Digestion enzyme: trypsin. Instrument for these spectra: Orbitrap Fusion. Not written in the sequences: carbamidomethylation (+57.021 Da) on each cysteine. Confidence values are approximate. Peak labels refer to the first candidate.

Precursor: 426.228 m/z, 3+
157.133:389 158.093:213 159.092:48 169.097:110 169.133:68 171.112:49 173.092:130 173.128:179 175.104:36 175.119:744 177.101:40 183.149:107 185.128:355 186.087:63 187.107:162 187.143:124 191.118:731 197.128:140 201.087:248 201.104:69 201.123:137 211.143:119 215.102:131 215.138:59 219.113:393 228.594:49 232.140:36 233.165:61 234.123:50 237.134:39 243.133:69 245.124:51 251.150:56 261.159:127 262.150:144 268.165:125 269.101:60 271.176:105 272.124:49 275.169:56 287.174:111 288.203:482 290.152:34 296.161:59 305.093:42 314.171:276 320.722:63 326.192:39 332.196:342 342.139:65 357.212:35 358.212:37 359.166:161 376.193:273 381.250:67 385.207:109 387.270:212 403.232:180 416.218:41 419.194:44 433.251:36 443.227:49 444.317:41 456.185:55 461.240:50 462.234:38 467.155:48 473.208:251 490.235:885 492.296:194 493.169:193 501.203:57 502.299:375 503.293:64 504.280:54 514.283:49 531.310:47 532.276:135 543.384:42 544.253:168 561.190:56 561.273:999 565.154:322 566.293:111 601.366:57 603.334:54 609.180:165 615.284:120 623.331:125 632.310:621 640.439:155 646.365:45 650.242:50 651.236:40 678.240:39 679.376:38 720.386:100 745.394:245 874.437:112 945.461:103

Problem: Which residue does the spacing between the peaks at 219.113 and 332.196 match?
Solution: They sit 113.083 apart, and that matches leucine or isoleucine (L/I) (residue mass 113.084).

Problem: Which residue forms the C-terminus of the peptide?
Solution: Arginine (R)

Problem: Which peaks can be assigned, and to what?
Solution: 175.12: y1 +R; 262.15: y2 +S; 376.19: y3 +N; 490.24: y4 +N; 561.27: y5 +A; 632.31: y6 +A; 745.39: y7 +L; 874.44: y8 +E; 219.11: b2 +AF; 332.20: b3 +L; 403.23: b4 +A; 532.28: b5 +E; 158.09: y1-NH3; 245.12: y2-NH3; 359.17: y3-NH3; 473.21: y4-NH3; 615.28: y6-NH3; 201.10: b2-H2O; 191.12: a2; 504.28: a5; 157.13: int LA-CO; 173.09: int AE-CO; 185.13: int LA; 186.09: int AN; 201.09: int AE; 215.14: int EL-CO; 233.17: int FL-CO; 243.13: int EL; 261.16: int FL; 296.16: int LAE-H2O; 314.17: int LAE; 385.21: int AELA; 461.24: int FLAE

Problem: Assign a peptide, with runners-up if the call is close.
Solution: AFLAELAANNSR
Match probability: 0.90

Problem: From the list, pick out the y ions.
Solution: y1, y2, y3, y4, y5, y6, y7 and y8.

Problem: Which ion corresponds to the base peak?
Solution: mz=561.273; ion=y5; description=the last 5 residues (ANNSR), charge 1+

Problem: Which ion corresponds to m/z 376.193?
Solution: The identity of the m/z 376.193 peak is y3: the last 3 residues (NSR), charge 1+.